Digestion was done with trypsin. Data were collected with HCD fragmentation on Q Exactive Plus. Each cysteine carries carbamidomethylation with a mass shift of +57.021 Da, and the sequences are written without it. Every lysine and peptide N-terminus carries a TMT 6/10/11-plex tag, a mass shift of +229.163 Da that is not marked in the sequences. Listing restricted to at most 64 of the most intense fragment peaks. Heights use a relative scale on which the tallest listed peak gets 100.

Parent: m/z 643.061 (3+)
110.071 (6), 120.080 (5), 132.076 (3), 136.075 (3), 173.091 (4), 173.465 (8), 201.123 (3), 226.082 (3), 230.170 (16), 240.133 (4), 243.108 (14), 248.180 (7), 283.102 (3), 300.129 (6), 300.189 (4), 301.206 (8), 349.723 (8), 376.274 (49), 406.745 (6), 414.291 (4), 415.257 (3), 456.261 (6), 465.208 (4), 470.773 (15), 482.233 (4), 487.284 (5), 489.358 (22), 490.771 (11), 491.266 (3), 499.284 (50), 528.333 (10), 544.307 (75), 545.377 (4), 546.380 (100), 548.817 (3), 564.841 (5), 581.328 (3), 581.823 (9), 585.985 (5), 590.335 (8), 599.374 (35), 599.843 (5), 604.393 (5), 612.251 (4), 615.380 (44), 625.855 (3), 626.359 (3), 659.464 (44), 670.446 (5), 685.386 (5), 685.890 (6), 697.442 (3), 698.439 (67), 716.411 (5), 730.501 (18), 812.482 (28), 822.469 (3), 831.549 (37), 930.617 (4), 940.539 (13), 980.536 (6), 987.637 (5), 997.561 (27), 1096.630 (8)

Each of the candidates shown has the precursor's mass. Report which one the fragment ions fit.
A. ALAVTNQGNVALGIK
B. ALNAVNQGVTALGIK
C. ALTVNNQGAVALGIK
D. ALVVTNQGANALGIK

Answer B: ALNAVNQGVTALGIK.

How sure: confident, 99%
Fragment ions:
y(1) 376.27
y(2) 489.36
y(3) 546.38
y(4) 659.46
y(5) 730.50
y(6) 831.55
y(7) 930.62
y(8) 987.64
b(1) 301.21
b(2) 414.29
b(3) 528.33
b(4) 599.37
b(5) 698.44
b(6) 812.48
b(7) 940.54
b(8) 997.56
b(9) 1096.63
b(8)-NH3 980.54
a(5) 670.45
internal TA 173.09
internal VT 201.12
internal NQ 243.11
internal NQG 300.13
cleaved tag 230.17